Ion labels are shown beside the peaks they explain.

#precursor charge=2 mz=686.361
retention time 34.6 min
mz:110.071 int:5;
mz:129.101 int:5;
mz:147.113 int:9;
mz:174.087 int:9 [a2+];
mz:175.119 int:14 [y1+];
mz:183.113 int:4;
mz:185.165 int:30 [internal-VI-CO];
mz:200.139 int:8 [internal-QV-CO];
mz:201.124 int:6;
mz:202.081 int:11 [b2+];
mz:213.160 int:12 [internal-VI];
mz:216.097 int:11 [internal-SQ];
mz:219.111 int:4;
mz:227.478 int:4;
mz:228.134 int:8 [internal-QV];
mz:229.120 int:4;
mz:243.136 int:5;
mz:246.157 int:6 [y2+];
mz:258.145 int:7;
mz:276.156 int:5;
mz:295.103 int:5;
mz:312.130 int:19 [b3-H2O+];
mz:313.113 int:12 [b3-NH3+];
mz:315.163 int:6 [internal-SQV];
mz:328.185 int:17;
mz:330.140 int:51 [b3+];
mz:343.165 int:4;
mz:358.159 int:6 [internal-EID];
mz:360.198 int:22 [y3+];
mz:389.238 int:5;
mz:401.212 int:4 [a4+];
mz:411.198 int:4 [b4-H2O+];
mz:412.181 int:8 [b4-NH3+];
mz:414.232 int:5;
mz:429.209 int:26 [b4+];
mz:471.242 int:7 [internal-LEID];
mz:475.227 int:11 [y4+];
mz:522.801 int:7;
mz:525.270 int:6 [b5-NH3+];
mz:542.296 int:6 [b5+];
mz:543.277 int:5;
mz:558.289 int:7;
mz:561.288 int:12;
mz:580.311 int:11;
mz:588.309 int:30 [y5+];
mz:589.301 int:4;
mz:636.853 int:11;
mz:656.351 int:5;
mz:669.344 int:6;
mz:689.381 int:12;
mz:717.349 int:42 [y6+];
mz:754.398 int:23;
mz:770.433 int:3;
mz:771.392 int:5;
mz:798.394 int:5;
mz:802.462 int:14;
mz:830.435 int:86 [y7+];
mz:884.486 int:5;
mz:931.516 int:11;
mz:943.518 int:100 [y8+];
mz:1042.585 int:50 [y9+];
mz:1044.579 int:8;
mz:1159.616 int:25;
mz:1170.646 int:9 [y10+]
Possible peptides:
1) NSQVILEIDNAR - 0.99
PTMs: none
Theoretical neutral mass: 1370.7154 Da
Intensity explained: 69%
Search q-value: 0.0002
Protein: KRT15 protein (KRT15, Q17QL7)
Protein's organism: Bos taurus
Precursor neutral mass: 1370.707 Da
Order not shown by the fragments: N1-S2

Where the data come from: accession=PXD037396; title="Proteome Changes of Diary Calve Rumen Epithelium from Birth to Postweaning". The analysed material came from Bos taurus. Sample conditions: strain: Holstein; material: rumen epithelium. Protease used: trypsin. Fragment spectra were generated by HCD and measured on Q Exactive HF.